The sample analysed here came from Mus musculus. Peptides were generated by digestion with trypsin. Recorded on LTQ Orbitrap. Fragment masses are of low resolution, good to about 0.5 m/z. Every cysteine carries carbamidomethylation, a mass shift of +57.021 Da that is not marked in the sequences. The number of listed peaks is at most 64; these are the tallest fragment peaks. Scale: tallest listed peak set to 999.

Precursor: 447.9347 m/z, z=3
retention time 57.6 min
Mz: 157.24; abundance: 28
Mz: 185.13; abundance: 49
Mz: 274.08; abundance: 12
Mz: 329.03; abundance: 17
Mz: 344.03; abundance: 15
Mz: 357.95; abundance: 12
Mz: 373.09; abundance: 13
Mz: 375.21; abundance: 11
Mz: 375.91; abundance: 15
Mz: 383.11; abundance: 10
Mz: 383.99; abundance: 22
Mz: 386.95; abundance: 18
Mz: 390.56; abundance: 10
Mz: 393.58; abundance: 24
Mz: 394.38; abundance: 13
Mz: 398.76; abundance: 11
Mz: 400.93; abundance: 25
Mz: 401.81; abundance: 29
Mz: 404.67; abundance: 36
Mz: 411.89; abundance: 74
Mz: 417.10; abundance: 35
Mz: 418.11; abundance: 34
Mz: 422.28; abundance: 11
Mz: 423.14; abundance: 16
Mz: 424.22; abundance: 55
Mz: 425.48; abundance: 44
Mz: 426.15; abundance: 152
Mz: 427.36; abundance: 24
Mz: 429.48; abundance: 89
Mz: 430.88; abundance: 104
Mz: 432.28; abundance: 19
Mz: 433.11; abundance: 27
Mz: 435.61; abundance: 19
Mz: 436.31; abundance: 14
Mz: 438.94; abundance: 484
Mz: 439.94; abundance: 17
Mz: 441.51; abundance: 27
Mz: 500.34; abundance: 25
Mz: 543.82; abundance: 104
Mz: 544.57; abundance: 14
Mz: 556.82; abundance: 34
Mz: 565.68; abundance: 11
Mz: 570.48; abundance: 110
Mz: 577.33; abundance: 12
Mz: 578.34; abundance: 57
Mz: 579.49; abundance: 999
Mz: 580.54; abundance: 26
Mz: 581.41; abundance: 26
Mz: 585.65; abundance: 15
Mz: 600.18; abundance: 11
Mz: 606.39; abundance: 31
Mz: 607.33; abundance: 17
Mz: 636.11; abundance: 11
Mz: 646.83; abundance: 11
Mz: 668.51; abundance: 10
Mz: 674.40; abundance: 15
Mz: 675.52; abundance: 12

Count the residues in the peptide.
It contains 12 residues.

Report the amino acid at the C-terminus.
The residue is arginine (R).

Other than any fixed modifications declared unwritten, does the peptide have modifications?
Yes. To be listed: a heavy SILAC label on R12.

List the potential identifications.
ALASVLLQDHIR[Label:13C(6)]
Confidence: near certain
Alternatives: none close

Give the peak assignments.
mz,ion
579.49,y10(2+)
570.48,y10-H2O(2+)
543.82,y9(2+)
185.13,b2
157.24,a2
500.34,y8(2+)